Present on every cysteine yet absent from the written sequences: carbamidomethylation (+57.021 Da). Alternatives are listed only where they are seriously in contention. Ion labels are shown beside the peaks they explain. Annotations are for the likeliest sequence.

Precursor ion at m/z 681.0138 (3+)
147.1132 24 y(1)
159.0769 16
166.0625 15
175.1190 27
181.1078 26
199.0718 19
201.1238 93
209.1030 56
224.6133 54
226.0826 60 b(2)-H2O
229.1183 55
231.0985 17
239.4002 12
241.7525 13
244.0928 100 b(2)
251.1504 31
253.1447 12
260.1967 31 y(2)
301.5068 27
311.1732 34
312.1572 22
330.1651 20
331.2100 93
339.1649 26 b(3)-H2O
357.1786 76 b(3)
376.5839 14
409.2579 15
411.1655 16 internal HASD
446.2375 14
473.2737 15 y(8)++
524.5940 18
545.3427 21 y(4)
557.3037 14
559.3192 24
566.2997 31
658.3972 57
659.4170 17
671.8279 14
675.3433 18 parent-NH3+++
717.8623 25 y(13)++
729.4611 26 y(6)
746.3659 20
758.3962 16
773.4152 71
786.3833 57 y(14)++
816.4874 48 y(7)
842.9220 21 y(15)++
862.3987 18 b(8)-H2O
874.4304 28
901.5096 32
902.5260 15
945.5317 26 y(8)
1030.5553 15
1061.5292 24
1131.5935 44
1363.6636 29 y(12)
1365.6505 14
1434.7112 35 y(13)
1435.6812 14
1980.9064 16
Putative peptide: ENLIHASDSEESAIRELK, 0.99
Modified residues: none
Calculated mass: 2040.0124 Da
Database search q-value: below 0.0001
Species: Streptomyces peucetius
Precursor neutral mass: 2040.020 Da
Residues the ladder does not order: E1-N2, S7-E10, A13-I14, R15-E16
Likely interfering peptide: DITEKDVLDGVR (2+, m/z 680.36): y(1) 175.1190, b(2) 229.1183, b(3) 330.1651, y(3) 331.2100, y(4) 446.2375, y(5) 559.3192, y(7) 773.4152, y(8) 901.5096, y(9) 1030.5553, y(10) 1131.5935

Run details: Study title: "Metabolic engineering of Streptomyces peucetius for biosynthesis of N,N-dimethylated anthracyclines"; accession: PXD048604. The biological material was derived from Streptomyces peucetius subsp. caesius. The protein sample was treated with trypsin for digestion. Recorded with HCD fragmentation (instrument: Q Exactive HF).